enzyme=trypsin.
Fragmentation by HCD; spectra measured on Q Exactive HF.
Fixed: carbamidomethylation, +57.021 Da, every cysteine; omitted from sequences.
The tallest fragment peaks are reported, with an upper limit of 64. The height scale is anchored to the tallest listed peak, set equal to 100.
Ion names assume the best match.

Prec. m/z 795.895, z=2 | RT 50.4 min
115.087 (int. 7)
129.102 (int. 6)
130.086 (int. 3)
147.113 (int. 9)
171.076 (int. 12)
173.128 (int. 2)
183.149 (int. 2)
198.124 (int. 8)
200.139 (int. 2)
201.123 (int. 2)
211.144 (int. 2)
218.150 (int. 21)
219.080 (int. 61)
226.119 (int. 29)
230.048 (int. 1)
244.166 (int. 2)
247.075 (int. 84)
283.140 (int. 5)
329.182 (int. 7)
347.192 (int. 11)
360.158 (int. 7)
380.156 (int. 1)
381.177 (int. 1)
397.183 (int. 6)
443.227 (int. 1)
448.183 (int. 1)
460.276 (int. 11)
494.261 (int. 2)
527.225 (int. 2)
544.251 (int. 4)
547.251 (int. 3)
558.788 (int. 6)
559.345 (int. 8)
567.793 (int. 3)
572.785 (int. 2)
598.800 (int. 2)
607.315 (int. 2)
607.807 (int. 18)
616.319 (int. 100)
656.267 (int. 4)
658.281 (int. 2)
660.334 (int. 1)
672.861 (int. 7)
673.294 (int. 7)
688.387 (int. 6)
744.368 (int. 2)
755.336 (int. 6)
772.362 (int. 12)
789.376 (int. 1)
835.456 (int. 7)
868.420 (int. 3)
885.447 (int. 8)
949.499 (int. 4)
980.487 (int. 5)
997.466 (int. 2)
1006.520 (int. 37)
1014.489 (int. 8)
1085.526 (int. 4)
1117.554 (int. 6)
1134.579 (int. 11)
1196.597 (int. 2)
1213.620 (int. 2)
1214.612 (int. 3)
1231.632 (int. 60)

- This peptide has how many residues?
  The peptide has 14 residues.

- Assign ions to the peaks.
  [(129.10, "y1-H2O"), (130.09, "y1-NH3"), (147.11, "y1"), (183.15, "internal LP-CO"), (198.12, "internal PQ-CO"), (200.14, "y2-H2O"), (201.12, "y2-NH3"), (211.14, "internal LP"), (218.15, "y2"), (219.08, "a2"), (226.12, "internal PQ"), (247.08, "b2"), (283.14, "internal PQG"), (329.18, "y3-H2O"), (347.19, "y3"), (360.16, "b3"), (397.18, "internal PQGN"), (448.18, "internal GNFE"), (460.28, "y4"), (544.25, "internal PQGNF"), (558.79, "y10-H2O^2"), (559.35, "y5"), (567.79, "y10^2"), (607.32, "y11-H2O^2"), (607.81, "y11-NH3^2"), (616.32, "y11^2"), (672.86, "y12^2"), (673.29, "internal PQGNFE"), (688.39, "y6"), (835.46, "y7"), (949.50, "y8"), (1006.52, "y9"), (1117.55, "y10-NH3"), (1134.58, "y10"), (1213.62, "y11-H2O"), (1214.61, "y11-NH3"), (1231.63, "y11")]

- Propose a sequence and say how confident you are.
  DMLPQGNFEVIEAK (99%)

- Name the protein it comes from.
  CheY subfamily (slr2024, P73243), residues 21 to 34.

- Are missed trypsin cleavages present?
  None.

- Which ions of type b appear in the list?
  b2 and b3.

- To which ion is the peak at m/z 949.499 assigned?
  Peak at m/z 949.499, assigned y8: the last 8 residues (NFEVIEAK), charge 1+.